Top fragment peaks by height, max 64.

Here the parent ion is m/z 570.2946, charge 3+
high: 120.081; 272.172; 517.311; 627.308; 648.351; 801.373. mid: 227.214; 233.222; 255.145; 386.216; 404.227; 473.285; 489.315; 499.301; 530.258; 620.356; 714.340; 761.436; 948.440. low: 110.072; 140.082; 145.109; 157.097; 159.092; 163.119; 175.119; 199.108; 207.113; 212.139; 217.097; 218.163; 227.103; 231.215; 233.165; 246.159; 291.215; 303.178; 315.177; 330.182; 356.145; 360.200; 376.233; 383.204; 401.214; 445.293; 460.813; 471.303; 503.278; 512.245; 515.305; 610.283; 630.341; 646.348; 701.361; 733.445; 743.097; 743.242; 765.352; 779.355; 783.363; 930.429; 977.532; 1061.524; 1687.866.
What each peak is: y1 (175.119); y2 (272.172); y3 (401.214); y4 (530.258); y5 (627.308); y6 (714.340); y7 (801.373); y8 (948.440); y9 (1061.524); b1 (246.159); b2 (303.178); b3 (404.227); b4 (517.311); b5 (648.351); b6 (761.436); y2-NH3 (255.145); y3-H2O (383.204); y4-H2O (512.245); y5-NH3 (610.283); y7-H2O (783.363); y8-H2O (930.429); b3-H2O (386.216); b4-H2O (499.301); b5-H2O (630.341); b8-H2O (977.532); a1 (218.163); a3 (376.233); a4 (489.315); a5 (620.356); internal-PE-CO (199.108); internal-PE (227.103); internal-PEE (356.145); imm. F (120.081); cleaved tag (145.109)
Hits:
* [+144.1021]-TGTLMLFSSPEEPR [confident]
Share of listed intensity explained: 82% | Order not fixed by the main ion series: none

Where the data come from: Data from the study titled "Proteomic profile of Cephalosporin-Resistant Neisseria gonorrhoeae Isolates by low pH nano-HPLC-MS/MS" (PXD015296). Origin (species): Neisseria gonorrhoeae. Sample conditions: material: cells; medium: GC agar; time: 20 h growth; extract: whole-cell lysate, tryptic peptides; itraq channels: reference strain ATCC 49226 (114) and three cephalosporin-resistant clinical isolates (115, 116, 117). The proteins underwent trypsin digestion. Acquired on Q Exactive.